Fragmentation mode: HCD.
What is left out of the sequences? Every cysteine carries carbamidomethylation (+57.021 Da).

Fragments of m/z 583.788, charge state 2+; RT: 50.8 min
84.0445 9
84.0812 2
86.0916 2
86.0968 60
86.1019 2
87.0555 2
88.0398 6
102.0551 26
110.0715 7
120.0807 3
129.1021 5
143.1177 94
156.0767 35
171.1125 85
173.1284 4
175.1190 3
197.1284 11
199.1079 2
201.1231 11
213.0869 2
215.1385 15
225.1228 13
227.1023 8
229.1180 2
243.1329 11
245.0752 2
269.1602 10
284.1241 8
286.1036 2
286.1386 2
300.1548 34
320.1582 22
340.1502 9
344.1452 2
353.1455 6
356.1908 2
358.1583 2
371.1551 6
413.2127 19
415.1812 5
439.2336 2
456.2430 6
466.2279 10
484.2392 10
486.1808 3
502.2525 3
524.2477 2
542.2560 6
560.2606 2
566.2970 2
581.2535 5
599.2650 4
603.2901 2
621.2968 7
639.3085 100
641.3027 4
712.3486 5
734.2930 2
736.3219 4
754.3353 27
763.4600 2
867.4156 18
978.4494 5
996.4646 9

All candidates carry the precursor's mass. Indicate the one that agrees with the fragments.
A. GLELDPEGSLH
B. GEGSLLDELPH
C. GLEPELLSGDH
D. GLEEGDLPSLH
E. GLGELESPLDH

Option: A; peptide: GLELDPEGSLH.

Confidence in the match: 0.99
Marked peaks: {"imm E-H2O": 84.0445, "imm L/I": 86.0968, "imm D": 88.0398, "imm E": 102.0551, "imm H": 110.0715, "a2": 143.1177, "y1": 156.0767, "b2": 171.1125, "internal SL-CO": 173.1284, "internal PE-CO": 199.1079, "internal SL": 201.1231, "internal DP": 213.0869, "internal LE-CO": 215.1385, "internal LE-H2O": 225.1228, "internal PE": 227.1023, "internal LD": 229.1180, "internal LE": 243.1329, "y2": 269.1602, "internal PEG": 284.1241, "b3": 300.1548, "y6^2": 320.1582, "internal ELD-H2O": 340.1502, "y3": 356.1908, "internal ELD": 358.1583, "internal PEGS": 371.1551, "y4": 413.2127, "internal PEGSL": 484.2392, "y5-H2O": 524.2477, "y5": 542.2560, "y6-H2O": 621.2968, "y6": 639.3085, "y7-H2O": 736.3219, "y7": 754.3353, "y8": 867.4156, "y9-H2O": 978.4494, "y9": 996.4646}